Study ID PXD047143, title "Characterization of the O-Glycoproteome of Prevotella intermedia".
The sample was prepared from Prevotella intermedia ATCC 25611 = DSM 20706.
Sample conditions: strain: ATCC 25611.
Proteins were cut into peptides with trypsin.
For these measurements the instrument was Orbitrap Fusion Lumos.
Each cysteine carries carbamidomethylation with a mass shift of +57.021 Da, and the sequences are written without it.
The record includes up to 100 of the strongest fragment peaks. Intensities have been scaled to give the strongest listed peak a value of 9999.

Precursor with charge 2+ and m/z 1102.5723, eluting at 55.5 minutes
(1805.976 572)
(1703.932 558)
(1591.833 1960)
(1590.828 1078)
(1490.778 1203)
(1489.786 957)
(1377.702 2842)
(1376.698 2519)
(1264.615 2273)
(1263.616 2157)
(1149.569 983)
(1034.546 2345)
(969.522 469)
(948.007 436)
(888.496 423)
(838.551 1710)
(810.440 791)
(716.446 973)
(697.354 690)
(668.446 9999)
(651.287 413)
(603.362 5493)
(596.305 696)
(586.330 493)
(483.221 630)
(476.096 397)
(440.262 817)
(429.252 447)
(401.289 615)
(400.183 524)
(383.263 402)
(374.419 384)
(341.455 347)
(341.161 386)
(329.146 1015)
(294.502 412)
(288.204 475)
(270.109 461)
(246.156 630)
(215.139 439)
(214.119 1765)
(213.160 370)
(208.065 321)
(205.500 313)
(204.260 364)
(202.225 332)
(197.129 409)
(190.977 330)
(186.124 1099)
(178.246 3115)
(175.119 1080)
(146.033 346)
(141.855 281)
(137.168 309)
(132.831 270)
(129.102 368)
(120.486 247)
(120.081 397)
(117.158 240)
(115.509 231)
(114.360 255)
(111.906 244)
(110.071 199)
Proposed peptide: NVDATLTLLNDGCTIPFIAR
Conf.: 99%
Not ruled out: nothing close
Modified residues: only the fixed ones
Formula: C96H158N26O31S
Intensity explained: 57%
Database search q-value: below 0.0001
Order not shown by the fragments: N1-V2, T5-L6, G12-T14, P16-I18
Ion assignments: imm(F) at 120.081; y(1) at 175.119; a(2) at 186.124; internal TL-18 at 197.129; b(2) at 214.119; internal TL at 215.139; y(2) at 246.156; b(3) at 329.146; b(4) at 400.183; internal PFIA at 429.252; b(5)-18 at 483.221; y(5)-17 at 586.330; b(6)-18 at 596.305; y(5) at 603.362; b(7)-18 at 697.354; y(6) at 716.446; b(8)-18 at 810.440; y(9) at 1034.546; y(10) at 1149.569; y(11) at 1263.616; y(11) iso1 at 1264.615; y(12) at 1376.698; y(12) iso1 at 1377.702; y(13) at 1489.786; y(13) iso1 at 1490.778; y(14) at 1590.828; y(14) iso1 at 1591.833